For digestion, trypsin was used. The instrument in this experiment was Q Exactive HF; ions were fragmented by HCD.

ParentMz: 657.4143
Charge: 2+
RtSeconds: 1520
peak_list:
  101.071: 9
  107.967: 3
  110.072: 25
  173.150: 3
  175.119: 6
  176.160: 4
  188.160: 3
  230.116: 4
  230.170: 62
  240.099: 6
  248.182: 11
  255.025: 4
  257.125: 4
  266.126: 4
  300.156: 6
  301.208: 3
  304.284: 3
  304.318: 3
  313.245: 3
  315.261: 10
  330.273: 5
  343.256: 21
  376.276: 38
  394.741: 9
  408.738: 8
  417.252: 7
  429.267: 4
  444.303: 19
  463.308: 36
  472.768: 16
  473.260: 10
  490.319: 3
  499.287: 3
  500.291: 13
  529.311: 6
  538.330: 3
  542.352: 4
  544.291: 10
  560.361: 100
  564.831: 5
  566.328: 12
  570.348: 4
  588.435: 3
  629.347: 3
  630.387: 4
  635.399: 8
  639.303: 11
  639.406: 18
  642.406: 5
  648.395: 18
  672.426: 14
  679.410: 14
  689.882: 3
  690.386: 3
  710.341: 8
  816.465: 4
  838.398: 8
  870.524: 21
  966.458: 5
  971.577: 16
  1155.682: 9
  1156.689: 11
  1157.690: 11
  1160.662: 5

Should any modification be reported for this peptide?
Affirmative: a TMT 6/10/11-plex tag on the N-terminus and a TMT 6/10/11-plex tag on K8.

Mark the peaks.
| m/z | ion |
|---|---|
| 101.071 | imm. Q |
| 230.170 | whole tag |
| 315.261 | a1 |
| 343.256 | b1 |
| 376.276 | y1 |
| 444.303 | b2 |
| 642.406 | b4 |
| 672.426 | y4 |
| 870.524 | y6 |
| 971.577 | y7 |

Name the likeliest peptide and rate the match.
1) [+229.1629]-ITPTPAQK[+229.1629] (prob. 0.95)
Looks chimeric with: [+229.1629]-MYDAQQQQVGTNK[+229.1629] (3+), giving y2 490.319, b3 639.303, b4 710.341, b5 838.398, b6 966.458